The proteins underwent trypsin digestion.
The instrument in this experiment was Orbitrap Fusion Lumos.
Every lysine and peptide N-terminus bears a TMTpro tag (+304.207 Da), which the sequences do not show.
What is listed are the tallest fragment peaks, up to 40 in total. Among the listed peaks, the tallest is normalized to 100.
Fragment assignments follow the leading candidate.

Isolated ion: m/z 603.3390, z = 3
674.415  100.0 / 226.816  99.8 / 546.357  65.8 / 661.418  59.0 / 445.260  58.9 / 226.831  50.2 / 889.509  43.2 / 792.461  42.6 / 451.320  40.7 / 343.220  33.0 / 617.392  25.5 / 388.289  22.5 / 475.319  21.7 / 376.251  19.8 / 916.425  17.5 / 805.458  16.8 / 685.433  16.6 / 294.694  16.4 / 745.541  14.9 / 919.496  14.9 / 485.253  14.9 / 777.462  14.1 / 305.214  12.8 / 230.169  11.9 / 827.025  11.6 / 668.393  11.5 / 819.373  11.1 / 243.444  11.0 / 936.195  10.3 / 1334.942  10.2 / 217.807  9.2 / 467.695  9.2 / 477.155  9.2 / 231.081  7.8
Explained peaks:
ion	m/z
whole tag	305.21
b1	376.25
y5 2+	445.26
y1	451.32
b2	475.32
b3	546.36
b4	617.39
y3	661.42
b5	674.42
a6	777.46
y4	792.46
b6	805.46
y5	889.51
b7	919.50
ID: AVAAGMNPMD(-18.01)LK
Confidence: 90%
Theoretical neutral mass: 1806.9981 Da
Precursor mass error: -1.6 ppm
Share of listed intensity explained: 57%
Observed mass: 1806.995 Da